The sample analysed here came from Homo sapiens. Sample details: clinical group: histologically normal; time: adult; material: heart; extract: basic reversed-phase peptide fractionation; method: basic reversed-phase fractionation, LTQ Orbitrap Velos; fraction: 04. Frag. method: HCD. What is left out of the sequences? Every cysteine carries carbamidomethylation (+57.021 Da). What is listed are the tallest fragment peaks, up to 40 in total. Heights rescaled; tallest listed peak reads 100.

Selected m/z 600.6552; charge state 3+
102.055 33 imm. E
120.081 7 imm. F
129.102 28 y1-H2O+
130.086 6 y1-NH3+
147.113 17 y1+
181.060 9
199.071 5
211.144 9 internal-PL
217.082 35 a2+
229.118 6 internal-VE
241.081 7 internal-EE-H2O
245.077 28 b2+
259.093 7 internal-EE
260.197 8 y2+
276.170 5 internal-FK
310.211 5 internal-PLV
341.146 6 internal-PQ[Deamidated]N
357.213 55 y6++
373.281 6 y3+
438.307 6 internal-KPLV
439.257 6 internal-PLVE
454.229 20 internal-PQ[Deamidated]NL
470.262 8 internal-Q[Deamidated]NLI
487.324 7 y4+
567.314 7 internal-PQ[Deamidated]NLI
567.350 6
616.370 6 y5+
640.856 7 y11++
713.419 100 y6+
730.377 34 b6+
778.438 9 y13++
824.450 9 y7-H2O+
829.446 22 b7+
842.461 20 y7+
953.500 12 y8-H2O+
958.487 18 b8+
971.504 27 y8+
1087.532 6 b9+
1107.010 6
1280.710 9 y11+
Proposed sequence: DEFKPLVEEPQ[Deamidated]NLIK 90%; else DEFKPLVEEPQN[Deamidated]LIK 10%
Mods: deamidation on Q11 | Calculated monoisotopic mass: 1798.9353 Da | Intensity explained: 96% | Backbone bonds with an ion: 11 of 14 | Source protein: Albumin (ALB, P02768) | Protein positions: 399-413 | Protein's organism: Homo sapiens | Stretches of unproven order: D1-E2, F3-K4, P5-L6